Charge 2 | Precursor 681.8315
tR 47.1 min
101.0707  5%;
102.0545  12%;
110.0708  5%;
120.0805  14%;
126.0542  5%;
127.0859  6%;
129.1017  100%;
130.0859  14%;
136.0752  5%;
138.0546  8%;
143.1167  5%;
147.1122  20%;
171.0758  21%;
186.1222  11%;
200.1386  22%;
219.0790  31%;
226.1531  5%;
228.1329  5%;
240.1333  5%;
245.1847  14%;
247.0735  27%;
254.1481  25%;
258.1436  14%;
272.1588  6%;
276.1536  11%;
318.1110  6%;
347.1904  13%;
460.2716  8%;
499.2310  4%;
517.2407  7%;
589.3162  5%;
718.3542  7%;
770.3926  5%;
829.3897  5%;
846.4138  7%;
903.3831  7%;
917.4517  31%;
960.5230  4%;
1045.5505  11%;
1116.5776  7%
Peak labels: 147.11 y1+ | 276.15 y2+ | 347.19 y3+ | 460.27 y4+ | 589.32 y5+ | 718.35 y6+ | 846.41 y7+ | 917.45 y8+ | 1045.55 y9+ | 1116.58 y10+ | 247.07 b2+ | 318.11 b3+ | 517.24 b5+ | 903.38 b8+ | 129.10 y1-H2O+ | 130.09 y1-NH3+ | 258.14 y2-H2O+ | 829.39 y7-NH3+ | 499.23 b5-H2O+ | 219.08 a2+ | 200.14 int(AK) | 101.07 Q immonium | 102.05 E immonium
Plausible peptides:
  DMAKAQEELAEK | confident
Mods: none; Mass error: -0.9 ppm; Protein: Nucleoid-associated protein YaaK (yaaK, P24281); Position in protein: 21-32; Protein's organism: Bacillus subtilis

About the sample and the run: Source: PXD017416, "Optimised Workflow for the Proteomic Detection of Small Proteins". Biological source: Bacillus subtilis subsp. subtilis str. 168. Peptides were produced with trypsin as the protease. Fragmentation | HCD.